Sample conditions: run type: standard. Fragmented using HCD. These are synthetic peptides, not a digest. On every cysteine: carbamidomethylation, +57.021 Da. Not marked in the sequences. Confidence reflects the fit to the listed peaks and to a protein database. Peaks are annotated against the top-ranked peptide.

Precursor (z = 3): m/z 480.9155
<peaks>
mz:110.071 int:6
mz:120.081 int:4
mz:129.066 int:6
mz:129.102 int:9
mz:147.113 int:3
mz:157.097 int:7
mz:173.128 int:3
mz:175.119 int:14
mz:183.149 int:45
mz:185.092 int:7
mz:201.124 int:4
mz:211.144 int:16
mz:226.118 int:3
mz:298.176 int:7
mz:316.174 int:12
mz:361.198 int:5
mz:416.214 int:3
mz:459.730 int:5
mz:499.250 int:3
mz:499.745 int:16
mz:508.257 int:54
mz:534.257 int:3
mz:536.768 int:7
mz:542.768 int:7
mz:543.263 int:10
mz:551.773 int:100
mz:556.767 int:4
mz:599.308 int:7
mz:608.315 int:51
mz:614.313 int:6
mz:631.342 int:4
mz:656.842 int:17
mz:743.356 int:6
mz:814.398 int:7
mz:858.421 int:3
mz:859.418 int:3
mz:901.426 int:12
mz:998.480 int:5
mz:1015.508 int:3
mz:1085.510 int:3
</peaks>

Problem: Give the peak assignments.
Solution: y9++ (551.77) | y8++ (508.26) | y10++ (608.32) | internal PL-CO (183.15) | y11++ (656.84) | y8-NH3++ (499.75) | internal PL (211.14) | y1 (175.12) | y7-NH3 (901.43) | y4++ (316.17) | y9-NH3++ (543.26) | y10-H2O++ (599.31) | internal PLS (298.18) | internal SP-CO (157.10) | y9-H2O++ (542.77) | y6-NH3 (814.40) | internal SP (185.09) | y5-NH3 (743.36) | y4-NH3 (614.31) | b2 (129.07) | y8-NH3 (998.48) | y7++ (459.73) | y2 (361.20) | internal LS (201.12) | y4 (631.34) | y8 (1015.51) | y8-H2O++ (499.25) | b3 (226.12) | y6++ (416.21) | internal LS-CO (173.13) | y9-NH3 (1085.51)

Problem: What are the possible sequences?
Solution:
1. GAPLSPSAENRWR (0.99)

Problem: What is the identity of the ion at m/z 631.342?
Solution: m/z 631.342 is labelled y4, which refers to the last 4 residues (NRWR), charge 1+.

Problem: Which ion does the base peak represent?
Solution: You are looking at y9++ at m/z 551.773, which corresponds to the last 9 residues (SPSAENRWR), charge 2+.

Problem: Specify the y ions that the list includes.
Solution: y1, y2, y4, y6, y7, y8, y9, y10 and y11.

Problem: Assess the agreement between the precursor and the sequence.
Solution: The error is -1.6 ppm relative to the theoretical m/z of 480.9163.